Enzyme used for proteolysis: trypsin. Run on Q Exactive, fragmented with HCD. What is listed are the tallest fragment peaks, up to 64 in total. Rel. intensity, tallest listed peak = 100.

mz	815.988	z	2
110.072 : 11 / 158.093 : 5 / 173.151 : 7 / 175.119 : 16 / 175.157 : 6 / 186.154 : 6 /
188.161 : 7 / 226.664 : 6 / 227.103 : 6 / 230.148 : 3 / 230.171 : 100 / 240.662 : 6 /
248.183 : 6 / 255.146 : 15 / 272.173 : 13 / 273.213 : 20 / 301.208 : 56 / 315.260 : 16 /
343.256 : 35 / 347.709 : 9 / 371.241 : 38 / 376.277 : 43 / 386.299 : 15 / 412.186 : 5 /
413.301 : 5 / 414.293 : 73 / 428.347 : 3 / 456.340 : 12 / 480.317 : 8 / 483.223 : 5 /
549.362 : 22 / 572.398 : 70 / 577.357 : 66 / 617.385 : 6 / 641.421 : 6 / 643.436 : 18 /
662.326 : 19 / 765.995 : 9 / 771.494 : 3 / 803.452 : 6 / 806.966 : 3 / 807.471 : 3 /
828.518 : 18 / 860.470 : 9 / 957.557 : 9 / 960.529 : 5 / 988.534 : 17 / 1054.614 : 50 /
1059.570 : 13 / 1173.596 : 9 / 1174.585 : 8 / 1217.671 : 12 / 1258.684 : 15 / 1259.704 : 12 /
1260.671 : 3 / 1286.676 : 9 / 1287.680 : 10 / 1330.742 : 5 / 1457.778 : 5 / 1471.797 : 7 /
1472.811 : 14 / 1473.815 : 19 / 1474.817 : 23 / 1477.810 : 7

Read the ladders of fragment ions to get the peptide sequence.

With a charge of 2+, the precursor at m/z 815.988 amounts to 1629.961 Da as a neutral molecule.

y ladder from the C-terminus, baseline water + proton = 19.018:
y1 376.277: +357.259 = K(+229.16)
y3 572.398: +196.121 = a mass that would fit P + V
y4 643.436: +71.038 = A
y5 771.494: +128.058 = Q
y6 828.518: +57.024 = G
y7 957.557: +129.039 = E
y8 1054.614: +97.057 = P
y9 1217.671: +163.057 = Y
Spacing between the final y ion and MH+: 413.30 = a mass that would fit A + L/I, after taking off the terminal +229.16

With a proton (1.007) as the starting point, the b ladder from the N-terminus reads:
b1 301.208: +300.201 = A with the terminal +229.16
b2 414.293: +113.085 = L/I
b3 577.357: +163.064 = Y
b5 803.452: +226.095 = a mass that would fit E + P
b6 860.470: +57.018 = G
b7 988.534: +128.064 = Q
b8 1059.570: +71.036 = A
Gap from the last b ion to MH+ - H2O: 553.39 = an unassigned stretch

Partial sequence: [+229.1629]-ALYPEGQA[gap 196.121]K[+229.1629]. Any L could be I.

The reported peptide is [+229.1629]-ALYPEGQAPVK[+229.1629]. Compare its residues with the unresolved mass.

Gap 196.121 -> PV (196.121)
Total: 1629.950 Da calculated, 1629.961 Da from the precursor.

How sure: 0.99
Fragment annotation: [(376.28, "y1"), (572.40, "y3"), (643.44, "y4"), (771.49, "y5"), (828.52, "y6"), (957.56, "y7"), (1054.61, "y8"), (1217.67, "y9"), (301.21, "b1"), (414.29, "b2"), (577.36, "b3"), (803.45, "b5"), (860.47, "b6"), (988.53, "b7"), (1059.57, "b8"), (273.21, "a1"), (386.30, "a2"), (549.36, "a3"), (807.47, "parent-NH3^2+"), (227.10, "int. PE"), (412.19, "int. PEGQ"), (483.22, "int. PEGQA"), (230.17, "whole tag")]